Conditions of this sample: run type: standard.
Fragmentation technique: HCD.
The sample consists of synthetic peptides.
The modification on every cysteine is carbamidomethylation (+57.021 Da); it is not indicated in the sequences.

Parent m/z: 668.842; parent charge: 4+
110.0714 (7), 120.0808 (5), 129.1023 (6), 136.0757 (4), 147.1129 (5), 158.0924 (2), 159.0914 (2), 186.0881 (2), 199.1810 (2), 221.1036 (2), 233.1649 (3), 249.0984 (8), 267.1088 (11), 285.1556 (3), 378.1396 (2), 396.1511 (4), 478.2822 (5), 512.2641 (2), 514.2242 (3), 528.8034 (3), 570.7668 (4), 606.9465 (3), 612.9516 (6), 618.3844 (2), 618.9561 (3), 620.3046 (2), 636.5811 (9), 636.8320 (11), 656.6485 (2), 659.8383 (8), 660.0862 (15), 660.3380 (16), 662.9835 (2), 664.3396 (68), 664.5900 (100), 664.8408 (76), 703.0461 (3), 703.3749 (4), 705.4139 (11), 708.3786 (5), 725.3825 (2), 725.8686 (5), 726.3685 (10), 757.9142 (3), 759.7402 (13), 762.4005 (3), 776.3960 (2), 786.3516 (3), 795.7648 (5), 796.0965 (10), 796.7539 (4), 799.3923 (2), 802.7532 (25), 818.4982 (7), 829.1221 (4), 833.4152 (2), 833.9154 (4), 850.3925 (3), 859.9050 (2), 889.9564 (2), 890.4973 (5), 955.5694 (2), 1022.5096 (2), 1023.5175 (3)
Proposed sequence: EHEGLYRCLVSNSATHLSSLGTLK (strong, 90%)
Mods: only the fixed ones | Monoisotopic mass: 2671.3388 Da | Explained intensity: 73% | Bonds covered: 11 of 23 | Residues whose order the peaks leave open: G4-L9, S11-A14, S19-L23
Identified fragments: immonium H (110.0714), y1-H2O+ (129.1023), immonium Y (136.0757), y1+ (147.1129), b2-H2O+ (249.0984), b2+ (267.1088), b3-H2O+ (378.1396), b3+ (396.1511), y9++ (478.2822), b8-H2O++ (514.2242), y10++ (528.8034), b9-H2O++ (570.7668), y6+ (618.3844), b16+++ (618.9561), b10-H2O++ (620.3046), y23++++ (636.5811), y23++++ isotope (636.8320), b17+++ (656.6485), parent-H2O++++ (664.3396), parent-NH3++++ (664.5900), parent-NH3++++ isotope (664.8408), y7+ (705.4139), y14++ (708.3786), y15++ (757.9142), y21+++ (759.7402), y22+++ (802.7532), y8+ (818.4982), b15-H2O++ (850.3925)